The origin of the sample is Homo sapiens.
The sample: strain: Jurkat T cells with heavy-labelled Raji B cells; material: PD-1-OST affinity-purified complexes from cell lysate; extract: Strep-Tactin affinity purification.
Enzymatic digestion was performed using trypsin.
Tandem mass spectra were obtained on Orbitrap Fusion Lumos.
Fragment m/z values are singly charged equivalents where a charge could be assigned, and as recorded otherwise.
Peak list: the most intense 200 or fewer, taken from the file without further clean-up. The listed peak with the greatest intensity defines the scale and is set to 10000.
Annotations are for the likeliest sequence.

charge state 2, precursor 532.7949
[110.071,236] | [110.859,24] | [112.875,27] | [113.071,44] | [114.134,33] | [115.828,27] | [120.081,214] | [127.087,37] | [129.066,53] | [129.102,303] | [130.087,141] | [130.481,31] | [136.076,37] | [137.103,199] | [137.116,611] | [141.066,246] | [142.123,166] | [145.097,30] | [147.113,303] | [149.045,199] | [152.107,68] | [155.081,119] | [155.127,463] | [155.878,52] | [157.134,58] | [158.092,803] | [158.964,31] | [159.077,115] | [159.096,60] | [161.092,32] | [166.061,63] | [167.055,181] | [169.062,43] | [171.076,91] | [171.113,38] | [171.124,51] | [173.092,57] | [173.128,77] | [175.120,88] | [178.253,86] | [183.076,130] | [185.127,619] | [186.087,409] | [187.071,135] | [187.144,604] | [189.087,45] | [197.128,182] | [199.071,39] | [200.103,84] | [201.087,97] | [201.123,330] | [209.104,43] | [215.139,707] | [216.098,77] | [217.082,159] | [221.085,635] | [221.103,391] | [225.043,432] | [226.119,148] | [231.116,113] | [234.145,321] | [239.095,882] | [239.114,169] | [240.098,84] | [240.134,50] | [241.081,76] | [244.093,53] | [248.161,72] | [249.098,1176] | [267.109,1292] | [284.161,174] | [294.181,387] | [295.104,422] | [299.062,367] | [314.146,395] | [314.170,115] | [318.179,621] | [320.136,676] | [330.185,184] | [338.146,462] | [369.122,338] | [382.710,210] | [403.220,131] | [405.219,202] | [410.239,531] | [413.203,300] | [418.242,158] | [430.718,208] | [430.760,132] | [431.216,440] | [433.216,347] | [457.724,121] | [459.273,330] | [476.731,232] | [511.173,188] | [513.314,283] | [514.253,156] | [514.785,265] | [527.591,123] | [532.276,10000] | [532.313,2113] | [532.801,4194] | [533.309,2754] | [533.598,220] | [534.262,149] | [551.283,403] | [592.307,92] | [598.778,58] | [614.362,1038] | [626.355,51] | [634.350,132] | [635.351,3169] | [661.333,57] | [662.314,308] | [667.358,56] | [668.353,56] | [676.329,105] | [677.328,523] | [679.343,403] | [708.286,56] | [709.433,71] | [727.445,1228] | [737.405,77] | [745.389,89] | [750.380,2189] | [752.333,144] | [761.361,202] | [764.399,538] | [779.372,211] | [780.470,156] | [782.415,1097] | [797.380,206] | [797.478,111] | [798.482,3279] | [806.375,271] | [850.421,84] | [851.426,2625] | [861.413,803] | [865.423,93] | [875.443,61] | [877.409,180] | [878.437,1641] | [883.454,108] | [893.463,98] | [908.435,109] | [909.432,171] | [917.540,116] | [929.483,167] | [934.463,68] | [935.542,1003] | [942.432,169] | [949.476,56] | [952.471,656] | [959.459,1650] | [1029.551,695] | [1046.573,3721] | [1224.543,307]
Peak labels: y1 = 155.127, y5 = 513.314, y6 = 614.362, y7 = 727.445, y8 = 798.482, y9 = 935.542, b2 = 267.109, b3 = 338.146, b8 = 797.380, y1-H2O = 137.116, y7-H2O = 709.433, y8-H2O = 780.470, y9-H2O = 917.540, y9-H2O++ = 459.273, b2-H2O = 249.098, b3-H2O = 320.136, b4-H2O = 433.216, b8-H2O = 779.372, a2 = 239.114, imm. H = 110.071
Match: EHALTSGTIK[Label:13C(6)15N(2)] (99%)
Elemental formula: C39[13C]6H77N11[15N]2O16 | Theoretical neutral mass: 1063.5753 Da | Error: -0.1 ppm | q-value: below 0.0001 | From protein: Elongin-C (ELOC, Q15369) | Taxon: Homo sapiens | Order not shown by the fragments: S6-T8